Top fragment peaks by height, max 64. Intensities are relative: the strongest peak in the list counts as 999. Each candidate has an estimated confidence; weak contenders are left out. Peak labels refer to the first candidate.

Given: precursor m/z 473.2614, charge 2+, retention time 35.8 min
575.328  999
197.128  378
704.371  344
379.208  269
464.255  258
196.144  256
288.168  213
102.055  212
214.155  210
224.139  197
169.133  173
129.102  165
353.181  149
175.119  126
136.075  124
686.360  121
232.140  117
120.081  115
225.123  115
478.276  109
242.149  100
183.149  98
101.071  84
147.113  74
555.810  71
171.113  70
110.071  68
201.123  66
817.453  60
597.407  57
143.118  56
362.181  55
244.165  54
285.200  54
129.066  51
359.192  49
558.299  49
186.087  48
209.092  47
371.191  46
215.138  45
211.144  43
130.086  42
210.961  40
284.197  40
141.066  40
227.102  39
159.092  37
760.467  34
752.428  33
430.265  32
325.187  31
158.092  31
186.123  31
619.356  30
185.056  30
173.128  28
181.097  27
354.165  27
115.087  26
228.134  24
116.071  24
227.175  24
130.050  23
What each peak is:
175.12	y1
232.14	y2
379.21	y3
478.28	y4
575.33	y5
288.17	y5 2+
704.37	y6
817.45	y7
242.15	b2
371.19	b3
158.09	y1-NH3
362.18	y3-NH3
558.30	y5-NH3
686.36	y6-H2O
224.14	b2-H2O
225.12	b2-NH3
353.18	b3-H2O
354.17	b3-NH3
101.07	a1
214.16	a2
464.26	precursor-H2O 2+
169.13	int. PV-CO
197.13	int. PV
209.09	int. EP-H2O
227.10	int. EP
102.06	imm. E
120.08	imm. F
Likeliest peptide: QLEPVFGR, 99%
PTMs: none | Error: +0.3 ppm | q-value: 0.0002 | Observed mass: 944.508 Da | Order not shown by the fragments: none

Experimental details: The origin of the sample is Actinia fragacea. Protein digestion was performed with trypsin. The data come from Q Exactive HF.